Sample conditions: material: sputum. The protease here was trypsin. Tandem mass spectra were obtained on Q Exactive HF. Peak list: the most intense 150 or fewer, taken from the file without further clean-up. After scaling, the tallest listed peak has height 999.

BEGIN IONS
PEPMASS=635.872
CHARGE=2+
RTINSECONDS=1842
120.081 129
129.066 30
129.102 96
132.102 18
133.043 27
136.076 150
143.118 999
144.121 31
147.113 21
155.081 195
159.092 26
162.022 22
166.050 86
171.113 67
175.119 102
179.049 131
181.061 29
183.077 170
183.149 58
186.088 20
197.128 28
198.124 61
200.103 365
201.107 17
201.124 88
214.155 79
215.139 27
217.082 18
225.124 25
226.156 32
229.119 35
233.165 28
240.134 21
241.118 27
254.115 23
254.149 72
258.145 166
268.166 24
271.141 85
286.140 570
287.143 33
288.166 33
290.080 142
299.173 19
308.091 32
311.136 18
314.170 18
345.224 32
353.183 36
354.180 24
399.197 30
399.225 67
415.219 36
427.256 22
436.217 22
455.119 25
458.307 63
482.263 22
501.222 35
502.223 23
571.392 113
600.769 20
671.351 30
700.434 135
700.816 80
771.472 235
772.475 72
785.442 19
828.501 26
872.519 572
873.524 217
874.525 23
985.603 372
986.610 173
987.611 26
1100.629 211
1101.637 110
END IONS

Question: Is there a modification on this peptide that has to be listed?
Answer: Yes, it is modified: carbamidomethylation on the N-terminus.

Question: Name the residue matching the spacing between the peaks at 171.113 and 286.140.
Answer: The gap amounts to 115.027; the matching residue is aspartate (D) at residue mass 115.027.

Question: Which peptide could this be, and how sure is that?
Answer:
#1 [Carbamidomethyl]-LDITAEILAVR	85%

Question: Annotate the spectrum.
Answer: a1 at 143.12, a1 isotope at 144.12, b1 at 171.11, y1 at 175.12, internal IT-H2O at 197.13, internal DI-CO at 201.12, internal IT at 215.14, internal DI at 229.12, a2 at 258.15, b2 at 286.14, b2 isotope at 287.14, internal AEI at 314.17, y3 at 345.22, b3 at 399.23, internal ITAE at 415.22, internal AEIL at 427.26, y4 at 458.31, b4-H2O at 482.26, y5 at 571.39, y6 at 700.43, y7 at 771.47, y7 isotope at 772.48, y8 at 872.52, y8 isotope at 873.52, y8 2nd isotope at 874.53, y9 at 985.60, y9 isotope at 986.61, y9 2nd isotope at 987.61, y10 at 1100.63, y10 isotope at 1101.64

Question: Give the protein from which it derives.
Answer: BPI fold-containing family A member 1 (BPIFA1, Q9NP55), residues 157 to 167.

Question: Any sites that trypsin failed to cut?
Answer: No site was missed.

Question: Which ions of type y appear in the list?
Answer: y1, y3, y4, y5, y6, y7, y8, y9 and y10.